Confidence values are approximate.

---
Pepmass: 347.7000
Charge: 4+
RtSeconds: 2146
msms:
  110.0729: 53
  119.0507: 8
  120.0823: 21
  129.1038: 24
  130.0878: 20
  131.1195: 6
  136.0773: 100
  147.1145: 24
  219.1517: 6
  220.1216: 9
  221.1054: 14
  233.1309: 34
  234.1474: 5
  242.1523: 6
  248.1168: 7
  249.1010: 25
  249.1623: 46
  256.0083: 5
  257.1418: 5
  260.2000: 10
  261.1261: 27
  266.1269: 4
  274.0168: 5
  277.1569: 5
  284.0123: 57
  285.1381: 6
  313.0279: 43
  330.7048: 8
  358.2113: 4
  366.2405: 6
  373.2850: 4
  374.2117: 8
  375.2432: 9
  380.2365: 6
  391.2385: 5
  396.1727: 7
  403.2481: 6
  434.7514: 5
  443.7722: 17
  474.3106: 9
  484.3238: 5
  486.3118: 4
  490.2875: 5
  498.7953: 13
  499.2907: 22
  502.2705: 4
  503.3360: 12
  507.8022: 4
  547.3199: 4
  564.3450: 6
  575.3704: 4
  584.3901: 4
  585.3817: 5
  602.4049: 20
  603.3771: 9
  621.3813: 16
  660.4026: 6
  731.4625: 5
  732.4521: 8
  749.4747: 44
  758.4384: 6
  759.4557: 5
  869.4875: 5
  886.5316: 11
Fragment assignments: 147.1145 y1 | 234.1474 y2 | 503.3360 y4 | 602.4049 y5 | 749.4747 y6 | 375.2432 y6++ | 886.5316 y7 | 443.7722 y7++ | 507.8022 y8++ | 564.3450 y9++ | 261.1261 b2 | 374.2117 b3 | 502.2705 b4 | 129.1038 y1-H2O | 130.0878 y1-NH3 | 486.3118 y4-NH3 | 584.3901 y5-H2O | 585.3817 y5-NH3 | 731.4625 y6-H2O | 732.4521 y6-NH3 | 498.7953 y8-H2O++ | 499.2907 y8-NH3++ | 233.1309 a2 | 242.1523 int(IQ) | 249.1623 int(YI-CO) | 257.1418 int(HF-CO) | 266.1269 int(QH) | 277.1569 int(YI) | 285.1381 int(HF) | 403.2481 int(FVR) | 110.0729 H immonium | 120.0823 F immonium | 136.0773 Y immonium
Assignment: PYIQHFVRLSK
Probability: 90%
Precursor error: -4.5 ppm; Matched intensity: 65%; Species: Homo sapiens; Residues whose order the peaks leave open: P1-Y2, R8-L9

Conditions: The specimen is from Homo sapiens. Dissociation method: HCD.